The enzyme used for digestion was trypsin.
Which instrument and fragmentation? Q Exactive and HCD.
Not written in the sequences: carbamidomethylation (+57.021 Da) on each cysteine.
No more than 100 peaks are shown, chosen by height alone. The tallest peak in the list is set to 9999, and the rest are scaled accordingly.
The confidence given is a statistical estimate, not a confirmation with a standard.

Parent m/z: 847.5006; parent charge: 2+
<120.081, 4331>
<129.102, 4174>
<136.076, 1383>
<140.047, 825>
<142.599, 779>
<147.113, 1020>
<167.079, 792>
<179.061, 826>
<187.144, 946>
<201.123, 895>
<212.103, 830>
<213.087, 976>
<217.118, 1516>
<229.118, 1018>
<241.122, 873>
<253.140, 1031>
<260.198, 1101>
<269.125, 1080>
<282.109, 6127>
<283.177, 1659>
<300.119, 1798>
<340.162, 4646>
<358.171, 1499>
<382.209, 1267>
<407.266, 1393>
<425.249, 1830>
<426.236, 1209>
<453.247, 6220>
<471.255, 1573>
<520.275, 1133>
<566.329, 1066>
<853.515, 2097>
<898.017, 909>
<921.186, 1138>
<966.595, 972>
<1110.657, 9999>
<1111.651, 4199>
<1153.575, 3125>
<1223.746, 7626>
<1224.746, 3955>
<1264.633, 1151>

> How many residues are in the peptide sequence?
17 amino acid residues.

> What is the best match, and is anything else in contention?
AAGGTIIGSIFSVIFLK - high

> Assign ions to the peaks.
- 120.081: imm(F)
- 129.102: y1-18
- 147.113: y1
- 201.123: int SI
- 260.198: y2
- 340.162: b5-18
- 358.171: b5
- 407.266: y3
- 453.247: b6-18
- 471.255: b6
- 566.329: b7-18
- 853.515: y7
- 966.595: y8
- 1110.657: y10
- 1223.746: y11
- 1224.746: y11 M+1

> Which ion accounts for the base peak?
m/z 1110.657, ion y10, the last 10 residues (GSIFSVIFLK), charge 1+.

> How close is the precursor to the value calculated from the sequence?
With a calculated m/z of 847.4980, the error comes to +3.1 ppm.

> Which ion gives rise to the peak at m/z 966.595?
m/z 966.595 represents y8, namely the last 8 residues (IFSVIFLK), charge 1+.

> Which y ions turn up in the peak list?
y1, y2, y3, y7, y8, y10 and y11.